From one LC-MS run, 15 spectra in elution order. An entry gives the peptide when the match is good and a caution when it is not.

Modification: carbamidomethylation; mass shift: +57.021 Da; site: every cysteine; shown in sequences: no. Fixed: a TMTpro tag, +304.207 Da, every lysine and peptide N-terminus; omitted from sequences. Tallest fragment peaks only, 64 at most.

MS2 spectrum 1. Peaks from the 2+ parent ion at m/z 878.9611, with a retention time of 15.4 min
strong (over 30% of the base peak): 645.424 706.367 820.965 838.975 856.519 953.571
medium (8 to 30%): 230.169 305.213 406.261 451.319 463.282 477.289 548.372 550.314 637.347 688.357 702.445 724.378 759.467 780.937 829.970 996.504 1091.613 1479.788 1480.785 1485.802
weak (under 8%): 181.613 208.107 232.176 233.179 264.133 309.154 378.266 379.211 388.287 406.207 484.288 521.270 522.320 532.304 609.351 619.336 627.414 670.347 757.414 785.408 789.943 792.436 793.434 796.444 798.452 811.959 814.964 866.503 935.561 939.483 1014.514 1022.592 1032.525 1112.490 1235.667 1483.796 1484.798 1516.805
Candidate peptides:
  TGSSS[+79.9663]PPGGPPK | 99%
What each peak is:
- cleaved tag, 305.213
- internal PPGG, 309.154
- a1, 378.266
- internal PPGGP, 406.207
- b1, 406.261
- y1, 451.319
- b2, 463.282
- y7++, 477.289
- a3, 522.320
- b3-H2O, 532.304
- y2, 548.372
- b3, 550.314
- a4, 609.351
- b4-H2O, 619.336
- y3-H2O, 627.414
- b4, 637.347
- y3, 645.424
- y4, 702.445
- b5-H3PO4, 706.367
- y5, 759.467
- prec-H3PO4++, 829.970
- y6, 856.519
- y7, 953.571
- b9-H3PO4, 1014.514
- y8-H3PO4, 1022.592
- b9, 1112.490

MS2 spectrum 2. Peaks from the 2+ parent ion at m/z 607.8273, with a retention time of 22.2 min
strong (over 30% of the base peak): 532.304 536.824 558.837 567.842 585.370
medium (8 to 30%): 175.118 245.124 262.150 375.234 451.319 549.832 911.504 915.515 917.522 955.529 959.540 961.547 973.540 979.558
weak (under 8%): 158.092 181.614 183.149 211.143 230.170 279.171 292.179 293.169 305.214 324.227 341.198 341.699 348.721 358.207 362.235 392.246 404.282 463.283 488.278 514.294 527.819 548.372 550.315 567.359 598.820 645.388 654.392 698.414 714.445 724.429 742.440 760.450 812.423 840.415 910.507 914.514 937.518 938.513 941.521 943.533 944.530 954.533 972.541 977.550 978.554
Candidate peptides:
  GTS[+79.9663]PLLSR | 99%
What each peak is:
- y1-NH3, 158.092
- y1, 175.118
- y2-NH3, 245.124
- y2, 262.150
- cleaved tag, 305.214
- internal PLL, 324.227
- y3-NH3, 358.207
- b1, 362.235
- y3, 375.234
- b2, 463.283
- b3-H3PO4, 532.304
- prec-H3PO4++, 558.837
- y5-H2O, 567.359
- y5, 585.370
- prec-H2O++, 598.820
- y6-H3PO4, 654.392
- b5-H3PO4, 742.440
- a5, 812.423
- b5, 840.415

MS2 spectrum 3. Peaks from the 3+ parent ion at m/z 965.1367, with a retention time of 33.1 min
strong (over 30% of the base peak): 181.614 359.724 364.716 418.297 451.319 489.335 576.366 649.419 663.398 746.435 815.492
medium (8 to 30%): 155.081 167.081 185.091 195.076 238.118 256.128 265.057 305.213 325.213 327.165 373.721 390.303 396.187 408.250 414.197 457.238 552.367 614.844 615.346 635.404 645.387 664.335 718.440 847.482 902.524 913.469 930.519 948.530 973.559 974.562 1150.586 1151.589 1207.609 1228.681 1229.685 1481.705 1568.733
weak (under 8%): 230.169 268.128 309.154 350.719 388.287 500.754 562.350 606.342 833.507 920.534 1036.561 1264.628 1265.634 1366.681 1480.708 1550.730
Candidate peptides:
  LASSPSTSDGGTDSPGTASPS[+79.9663]PTK | 99%
What each peak is:
- internal PG, 155.081
- internal SP-H2O, 167.081
- internal SP, 185.091
- internal PGT-H2O, 238.118
- internal PGT, 256.128
- internal PS[+79.9663], 265.057
- cleaved tag, 305.213
- y3++, 325.213
- internal PGTA, 327.165
- y4-H3PO4++, 359.724
- a1, 390.303
- y5-H3PO4++, 408.250
- internal PGTAS, 414.197
- b1, 418.297
- y1, 451.319
- y5++, 457.238
- b2, 489.335
- y6++, 500.754
- y2, 552.367
- b3, 576.366
- y10-H3PO4++, 614.844
- a4, 635.404
- b4-H2O, 645.387
- y3, 649.419
- b4, 663.398
- y4-H3PO4, 718.440
- y5-H3PO4, 815.492
- b6, 847.482
- y6-H3PO4, 902.524
- y5, 913.469
- a7, 920.534
- b7-H2O, 930.519
- b7, 948.530
- y7-H3PO4, 973.559
- y7-H3PO4 13C, 974.562
- b9, 1150.586
- b9 13C, 1151.589
- b10, 1207.609
- y10-H3PO4, 1228.681
- y10-H3PO4 13C, 1229.685
- b11, 1264.628
- b11 13C, 1265.634
- b13, 1480.708

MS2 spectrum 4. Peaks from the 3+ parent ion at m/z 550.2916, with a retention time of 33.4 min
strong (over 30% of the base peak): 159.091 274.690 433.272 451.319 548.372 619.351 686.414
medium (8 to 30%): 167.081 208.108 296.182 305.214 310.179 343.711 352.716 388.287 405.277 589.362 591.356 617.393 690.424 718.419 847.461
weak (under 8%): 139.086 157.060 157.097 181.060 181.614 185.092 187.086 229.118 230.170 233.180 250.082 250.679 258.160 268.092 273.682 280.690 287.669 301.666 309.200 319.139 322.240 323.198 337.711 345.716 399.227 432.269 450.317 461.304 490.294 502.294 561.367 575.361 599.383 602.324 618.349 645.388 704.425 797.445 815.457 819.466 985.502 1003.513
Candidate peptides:
  QWVESS[+79.9663]PK | 98%
What each peak is:
- W immonium, 159.091
- internal VE, 229.118
- y2++, 274.690
- cleaved tag, 305.214
- y3-H3PO4++, 309.200
- y4-H3PO4++, 352.716
- a1, 405.277
- b1, 433.272
- y1, 451.319
- y2, 548.372
- a2, 591.356
- b2-NH3, 602.324
- y3-H3PO4, 617.393
- b2, 619.351
- a3, 690.424
- y4-H3PO4, 704.425
- b3, 718.419
- a4, 819.466
- b4, 847.461
- b6-H3PO4, 1003.513

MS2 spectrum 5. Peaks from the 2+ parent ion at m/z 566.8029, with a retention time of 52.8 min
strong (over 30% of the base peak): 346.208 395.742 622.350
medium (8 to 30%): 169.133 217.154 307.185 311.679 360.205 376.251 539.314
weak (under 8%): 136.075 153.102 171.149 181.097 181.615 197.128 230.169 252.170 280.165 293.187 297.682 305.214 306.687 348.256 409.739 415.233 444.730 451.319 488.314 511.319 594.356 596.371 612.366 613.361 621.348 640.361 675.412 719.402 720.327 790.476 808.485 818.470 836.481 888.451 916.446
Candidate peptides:
  AYT[+79.9663]PVVV | 99%
What each peak is:
- Y immonium, 136.075
- y2, 217.154
- cleaved tag, 305.214
- a1, 348.256
- b1, 376.251
- a2, 511.319
- b2, 539.314
- b3-H3PO4, 622.350
- b4-H3PO4, 719.402
- b3, 720.327
- b5-H3PO4, 818.470
- a5, 888.451
- b5, 916.446

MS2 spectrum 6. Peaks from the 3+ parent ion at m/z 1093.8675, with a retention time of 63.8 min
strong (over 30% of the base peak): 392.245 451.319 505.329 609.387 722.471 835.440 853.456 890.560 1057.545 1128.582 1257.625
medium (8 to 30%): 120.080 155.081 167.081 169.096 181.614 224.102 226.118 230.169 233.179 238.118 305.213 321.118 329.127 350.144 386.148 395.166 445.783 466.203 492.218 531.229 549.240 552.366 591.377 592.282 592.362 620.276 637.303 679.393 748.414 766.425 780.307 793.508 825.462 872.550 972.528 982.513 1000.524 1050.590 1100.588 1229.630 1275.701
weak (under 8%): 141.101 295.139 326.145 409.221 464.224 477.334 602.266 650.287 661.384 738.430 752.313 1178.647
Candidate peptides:
  SISSSSFGAEPSAPGGGGS[+79.9663]PGACPALGTK | 60%
  SISSSSFGAEPS[+79.9663]APGGGGSPGACPALGTK | 40%
Positional isomers that this scan does not fully resolve.
What each peak is (top candidate):
- F immonium, 120.080
- internal AP-CO, 141.101
- internal PG, 155.081
- internal AP, 169.096
- internal APG, 226.118
- cleaved tag, 305.213
- internal PGGGG, 326.145
- internal ACP, 329.127
- internal PGAC, 386.148
- b1, 392.245
- y6++, 445.783
- y1, 451.319
- a2, 477.334
- b2, 505.329
- y2, 552.366
- y3-H2O, 591.377
- b3, 592.362
- y3, 609.387
- b4-H2O, 661.384
- b4, 679.393
- y4, 722.471
- a5, 738.430
- b5-H2O, 748.414
- b5, 766.425
- y5, 793.508
- a6, 825.462
- b6-H2O, 835.440
- b6, 853.456
- y6-H2O, 872.550
- y6, 890.560
- a7, 972.528
- b7-H2O, 982.513
- b7, 1000.524
- y7, 1050.590
- b8, 1057.545
- a9, 1100.588
- b9, 1128.582
- y9, 1178.647
- a10, 1229.630
- b10, 1257.625
- y10, 1275.701

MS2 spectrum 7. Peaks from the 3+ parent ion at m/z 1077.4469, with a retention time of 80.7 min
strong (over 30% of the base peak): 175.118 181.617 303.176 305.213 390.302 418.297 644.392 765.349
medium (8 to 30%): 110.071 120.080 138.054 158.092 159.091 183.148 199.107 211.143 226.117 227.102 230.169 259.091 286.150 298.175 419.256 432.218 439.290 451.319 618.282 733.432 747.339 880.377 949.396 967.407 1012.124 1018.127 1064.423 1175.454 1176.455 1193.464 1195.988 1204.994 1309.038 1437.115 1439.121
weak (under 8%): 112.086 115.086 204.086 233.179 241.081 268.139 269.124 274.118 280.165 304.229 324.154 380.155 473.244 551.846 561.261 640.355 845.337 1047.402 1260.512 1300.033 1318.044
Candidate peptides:
  LPEPLS[+79.9663]WRSDEEDEDS[+79.9663]DFGEEQR via the M+1 peak | 60%
  LPEPLSWRS[+79.9663]DEEDEDS[+79.9663]DFGEEQR via the M+1 peak | 40%
Positional isomers that this scan does not fully resolve.
What each peak is (top candidate):
- R-NH3 immonium, 112.086
- F immonium, 120.080
- y1-NH3, 158.092
- W immonium, 159.091
- y1, 175.118
- internal PL-CO, 183.148
- internal PE-CO, 199.107
- internal PL, 211.143
- internal PE, 227.102
- internal EE-H2O, 241.081
- internal EE, 259.091
- y2-NH3, 286.150
- y2, 303.176
- cleaved tag, 305.213
- internal PEP, 324.154
- a1, 390.302
- b1, 418.297
- y3, 432.218
- y4, 561.261
- y5, 618.282
- b3, 644.392
- y6-H2O, 747.339
- y6, 765.349
- y7, 880.377
- y8-H3PO4, 949.396
- y9-H3PO4, 1064.423
- y10-H3PO4, 1193.464

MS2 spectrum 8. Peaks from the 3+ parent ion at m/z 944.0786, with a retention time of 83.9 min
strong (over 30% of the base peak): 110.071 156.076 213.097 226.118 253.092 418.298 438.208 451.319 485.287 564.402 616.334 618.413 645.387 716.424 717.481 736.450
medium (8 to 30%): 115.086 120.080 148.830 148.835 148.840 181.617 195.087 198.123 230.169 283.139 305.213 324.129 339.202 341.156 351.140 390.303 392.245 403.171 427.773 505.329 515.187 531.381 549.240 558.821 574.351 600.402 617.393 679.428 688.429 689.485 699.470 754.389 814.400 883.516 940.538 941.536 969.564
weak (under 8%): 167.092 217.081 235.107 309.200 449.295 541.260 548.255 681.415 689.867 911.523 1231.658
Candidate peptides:
  LLSVHDFDFEGDSDDS[+79.9663]TQPQGH | 45%
  LLSVHDFDFEGDS[+79.9663]DDSTQPQGH | 35%
  LLSVHDFDFEGDSDDST[+79.9663]QPQGH | 20%
Positional isomers that this scan does not fully resolve.
What each peak is (top candidate):
- H immonium, 110.071
- F immonium, 120.080
- y1, 156.076
- y2-H2O, 195.087
- internal QP-CO, 198.123
- y2, 213.097
- internal QP, 226.118
- internal HD, 253.092
- internal PQG, 283.139
- cleaved tag, 305.213
- y3-NH3, 324.129
- y3, 341.156
- a1, 390.303
- b1, 418.298
- b5++, 427.773
- y4, 438.208
- b6++, 485.287
- internal HDFD, 515.187
- b2, 531.381
- y5-NH3, 549.240
- b7++, 558.821
- b3-H2O, 600.402
- b8++, 616.334
- b3, 618.413
- a4, 689.485
- b9++, 689.867
- b4-H2O, 699.470
- b4, 717.481
- b10++, 754.389
- b6, 969.564
- b8, 1231.658

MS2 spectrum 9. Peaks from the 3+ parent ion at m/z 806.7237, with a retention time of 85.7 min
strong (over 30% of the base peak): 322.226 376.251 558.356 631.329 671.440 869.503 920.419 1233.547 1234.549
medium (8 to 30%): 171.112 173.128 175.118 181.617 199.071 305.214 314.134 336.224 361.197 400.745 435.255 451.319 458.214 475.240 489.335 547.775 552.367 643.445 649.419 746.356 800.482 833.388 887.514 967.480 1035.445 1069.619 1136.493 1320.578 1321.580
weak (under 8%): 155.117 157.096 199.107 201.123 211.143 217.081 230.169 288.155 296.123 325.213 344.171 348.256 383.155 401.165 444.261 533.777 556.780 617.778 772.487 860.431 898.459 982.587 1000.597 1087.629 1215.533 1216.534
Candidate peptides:
  ALS[+79.9663]IESLSPTDSSN[+0.9840]GVNWR | 90%
What each peak is:
- internal GV, 157.096
- internal PT-CO, 171.112
- internal SL-CO, 173.128
- y1, 175.118
- internal ES-H2O, 199.071
- internal PT, 199.107
- internal SL, 201.123
- internal ES, 217.081
- internal SLS, 288.155
- internal PTD-H2O, 296.123
- cleaved tag, 305.214
- internal PTD, 314.134
- y2-NH3, 344.171
- a1, 348.256
- y2, 361.197
- b1, 376.251
- internal SPTD, 401.165
- y3-NH3, 458.214
- y3, 475.240
- b2, 489.335
- b3-H3PO4, 558.356
- y5, 631.329
- b4-H3PO4, 671.440
- y6, 746.356
- b5-H3PO4, 800.482
- y7, 833.388
- b6-H3PO4, 887.514
- b5, 898.459
- y8, 920.419
- b6-H2O, 967.480
- b7-H3PO4, 1000.597
- y9, 1035.445
- b8-H3PO4, 1087.629
- y10, 1136.493
- y11-H2O, 1215.533
- y11, 1233.547
- y11 13C, 1234.549
- y12, 1320.578
- y12 13C, 1321.580

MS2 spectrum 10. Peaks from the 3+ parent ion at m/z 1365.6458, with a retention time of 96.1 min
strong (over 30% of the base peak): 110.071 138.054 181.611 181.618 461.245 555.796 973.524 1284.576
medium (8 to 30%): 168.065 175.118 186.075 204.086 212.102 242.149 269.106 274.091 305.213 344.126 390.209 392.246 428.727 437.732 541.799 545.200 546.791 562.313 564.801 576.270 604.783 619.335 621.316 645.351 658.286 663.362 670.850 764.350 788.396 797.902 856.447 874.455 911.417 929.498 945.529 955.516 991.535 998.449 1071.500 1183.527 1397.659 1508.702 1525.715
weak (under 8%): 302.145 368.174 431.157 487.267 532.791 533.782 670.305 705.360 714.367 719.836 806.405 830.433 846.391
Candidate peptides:
  STST[+79.9663]PNVHMVSTTAPMDSNLIQLTGQSFSTDAAGSR via the M+1 peak | 55%
  STS[+79.9663]TPNVHMVSTTAPMDSNLIQLTGQSFSTDAAGSR via the M+1 peak | 35%
  ST[+79.9663]STPNVHMVSTTAPMDSNLIQLTGQSFSTDAAGSR via the M+1 peak | 10%
Positional isomers that this scan does not fully resolve.
What each peak is (top candidate):
- H immonium, 110.071
- y1, 175.118
- internal PN, 212.102
- internal IQ, 242.149
- internal HM, 269.106
- y3-NH3, 302.145
- cleaved tag, 305.213
- internal PMD, 344.126
- internal VHM, 368.174
- y4, 390.209
- b1, 392.246
- internal PMDS, 431.157
- y5, 461.245
- internal PMDSN, 545.200
- b8-H3PO4++, 555.796
- b3-H2O, 562.313
- y6, 576.270
- b8++, 604.783
- b9-H3PO4++, 621.316
- internal PMDSNL, 658.286
- b4-H3PO4, 663.362
- b9++, 670.305
- b10-H3PO4++, 670.850
- b11-H3PO4++, 714.367
- b10++, 719.836
- y8, 764.350
- b6-H3PO4, 874.455
- y9, 911.417
- b7-H3PO4, 973.524
- y10, 998.449
- b7, 1071.500
- y12, 1183.527
- y13, 1284.576
- y14, 1397.659

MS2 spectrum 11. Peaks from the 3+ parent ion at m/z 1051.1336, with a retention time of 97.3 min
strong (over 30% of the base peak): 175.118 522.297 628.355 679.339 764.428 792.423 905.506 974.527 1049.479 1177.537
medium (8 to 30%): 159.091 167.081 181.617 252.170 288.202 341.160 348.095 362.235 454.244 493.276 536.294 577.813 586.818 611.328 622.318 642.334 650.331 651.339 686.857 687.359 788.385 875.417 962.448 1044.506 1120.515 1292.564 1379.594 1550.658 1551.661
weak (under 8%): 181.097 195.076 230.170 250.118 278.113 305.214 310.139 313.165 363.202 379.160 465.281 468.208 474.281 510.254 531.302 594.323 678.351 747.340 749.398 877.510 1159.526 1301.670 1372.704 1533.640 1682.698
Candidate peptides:
  GMEGLISPT[+79.9663]EAMGNSN[+0.9840]GASSSCPGWLR | 90%
What each peak is:
- W immonium, 159.091
- y1, 175.118
- y2, 288.202
- cleaved tag, 305.214
- internal PGW, 341.160
- b1, 362.235
- internal PGWL, 454.244
- a2, 465.281
- y3, 474.281
- b2, 493.276
- y4, 531.302
- a3, 594.323
- y5-NH3, 611.328
- b3, 622.318
- y5, 628.355
- a4, 651.339
- b4, 679.339
- a5, 764.428
- y6, 788.385
- b5, 792.423
- y7, 875.417
- a6, 877.510
- b6, 905.506
- y8, 962.448
- b7-H2O, 974.527
- y9, 1049.479
- y10, 1120.515
- y11-H2O, 1159.526
- y11, 1177.537
- y12, 1292.564
- b10-H3PO4, 1301.670
- b11-H3PO4, 1372.704
- y13, 1379.594
- y15-NH3, 1533.640
- y15, 1550.658
- y15 13C, 1551.661

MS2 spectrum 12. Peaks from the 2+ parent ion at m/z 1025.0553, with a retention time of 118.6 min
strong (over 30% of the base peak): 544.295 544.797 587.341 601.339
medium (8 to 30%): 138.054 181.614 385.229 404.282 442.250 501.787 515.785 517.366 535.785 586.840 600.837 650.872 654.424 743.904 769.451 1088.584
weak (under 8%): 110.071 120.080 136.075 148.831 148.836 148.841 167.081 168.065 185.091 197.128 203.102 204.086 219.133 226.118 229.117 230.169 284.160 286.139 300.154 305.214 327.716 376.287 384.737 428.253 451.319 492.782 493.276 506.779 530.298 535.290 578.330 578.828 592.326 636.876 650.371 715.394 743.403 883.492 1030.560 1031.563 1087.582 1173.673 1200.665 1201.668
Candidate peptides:
  VIHDNFGIVEGLMTTV | 99%
What each peak is:
- H immonium, 110.071
- F immonium, 120.080
- y2, 219.133
- cleaved tag, 305.214
- a1, 376.287
- b1, 404.282
- b2, 517.366
- b8-NH3++, 592.326
- b8++, 600.837
- b8++ 13C, 601.339
- b9++, 650.371
- b3, 654.424
- b11++, 743.403
- b4, 769.451
- b5, 883.492
- b6, 1030.560
- b6 13C, 1031.563
- b7, 1087.582
- b7 13C, 1088.584
- b8, 1200.665
- b8 13C, 1201.668

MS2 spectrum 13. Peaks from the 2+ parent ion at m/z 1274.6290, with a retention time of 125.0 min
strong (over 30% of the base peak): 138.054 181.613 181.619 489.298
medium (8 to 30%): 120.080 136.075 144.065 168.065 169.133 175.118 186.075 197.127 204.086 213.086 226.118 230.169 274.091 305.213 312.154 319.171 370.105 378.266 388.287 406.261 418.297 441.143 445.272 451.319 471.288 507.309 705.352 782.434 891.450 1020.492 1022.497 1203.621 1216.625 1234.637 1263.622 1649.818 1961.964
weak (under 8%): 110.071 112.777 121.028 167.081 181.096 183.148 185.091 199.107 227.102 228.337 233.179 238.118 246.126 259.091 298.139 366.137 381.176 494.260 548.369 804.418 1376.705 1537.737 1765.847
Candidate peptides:
  TT[+79.9663]PVDLCLLEESVGSLEGSR via the M+2 peak | 90%
What each peak is:
- y1, 175.118
- cleaved tag, 305.213
- internal PVD, 312.154
- y3, 319.171
- a1, 378.266
- b1, 406.261
- b2-H3PO4, 489.298
- y7, 705.352
- y8, 804.418
- y9, 891.450
- y10, 1020.492

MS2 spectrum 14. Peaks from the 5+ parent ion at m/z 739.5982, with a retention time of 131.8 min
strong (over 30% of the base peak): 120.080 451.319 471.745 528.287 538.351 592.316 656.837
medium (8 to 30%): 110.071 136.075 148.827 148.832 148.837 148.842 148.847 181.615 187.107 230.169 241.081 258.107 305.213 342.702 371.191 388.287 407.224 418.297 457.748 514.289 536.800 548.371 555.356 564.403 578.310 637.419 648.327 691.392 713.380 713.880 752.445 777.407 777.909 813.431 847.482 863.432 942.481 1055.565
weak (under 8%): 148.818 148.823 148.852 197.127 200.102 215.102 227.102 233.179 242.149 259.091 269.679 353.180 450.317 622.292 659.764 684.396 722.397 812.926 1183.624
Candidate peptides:
  LHEEEIQELQAQIQEQHVQIDVDVSK | 99%
What each peak is:
- H immonium, 110.071
- internal VS, 187.107
- internal QA, 200.102
- internal DV, 215.102
- internal EE-H2O, 241.081
- internal IQ, 242.149
- internal QE, 258.107
- internal EE, 259.091
- y2++, 269.679
- cleaved tag, 305.213
- b3++, 342.702
- internal EIQ-H2O, 353.180
- internal EIQ, 371.191
- b4++, 407.224
- b1, 418.297
- y1, 451.319
- b5++, 471.745
- b6++, 528.287
- y2, 538.351
- b2, 555.356
- b7++, 592.316
- y3, 637.419
- b8-NH3++, 648.327
- b8++, 656.837
- b3, 684.396
- b9++, 713.380
- b9++ 13C, 713.880
- y4, 752.445
- b10++, 777.407
- b11++, 812.926
- b5, 942.481
- b6, 1055.565
- b7, 1183.624

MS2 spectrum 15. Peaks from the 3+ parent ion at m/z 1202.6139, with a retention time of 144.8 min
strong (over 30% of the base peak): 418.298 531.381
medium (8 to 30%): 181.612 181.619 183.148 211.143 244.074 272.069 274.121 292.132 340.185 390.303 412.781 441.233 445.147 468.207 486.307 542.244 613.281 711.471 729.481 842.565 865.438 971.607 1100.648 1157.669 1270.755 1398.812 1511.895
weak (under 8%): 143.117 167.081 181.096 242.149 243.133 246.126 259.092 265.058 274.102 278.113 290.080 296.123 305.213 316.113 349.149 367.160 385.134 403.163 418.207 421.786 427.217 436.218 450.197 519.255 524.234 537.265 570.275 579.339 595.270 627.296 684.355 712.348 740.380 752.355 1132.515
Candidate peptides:
  IIPTLEEGLQLPS[+79.9663]PTATSQLPLESDAVECL | 55%
  IIPTLEEGLQLPSPTATS[+79.9663]QLPLESDAVECL | 15%
  IIPTLEEGLQLPSPTAT[+79.9663]SQLPLESDAVECL | 10%
  IIPTLEEGLQLPSPT[+79.9663]ATSQLPLESDAVECL | 10%
Positional isomers that this scan does not fully resolve.
What each peak is (top candidate):
- internal IP-CO, 183.148
- internal IP, 211.143
- internal LQ, 242.149
- internal LE, 243.133
- internal EE, 259.092
- internal PS[+79.9663], 265.058
- internal EC-H2O, 272.069
- internal SDA, 274.102
- y2-H2O, 274.121
- internal EC, 290.080
- y2, 292.132
- cleaved tag, 305.213
- internal EEG, 316.113
- internal PLE, 340.185
- a1, 390.303
- y3-H2O, 403.163
- b1, 418.298
- internal PLES, 427.217
- internal PTLE, 441.233
- b2, 531.381
- internal PLESD, 542.244
- internal PTLEE, 570.275
- internal PLESDA, 613.281
- internal PTLEEG, 627.296
- b4-H2O, 711.471
- b4, 729.481
- b5, 842.565
- b6, 971.607
- b7, 1100.648
- y10, 1132.515
- b8, 1157.669
- b9, 1270.755
- b10, 1398.812
- b11, 1511.895

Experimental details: Sample from Homo sapiens. The sample: strain: RPE1; material: cells; tmt mix: wild type and Cdh1 mutant, barasertib and untreated. The protein sample was treated with trypsin for digestion. Fragment spectra were generated by HCD and measured on Orbitrap Eclipse.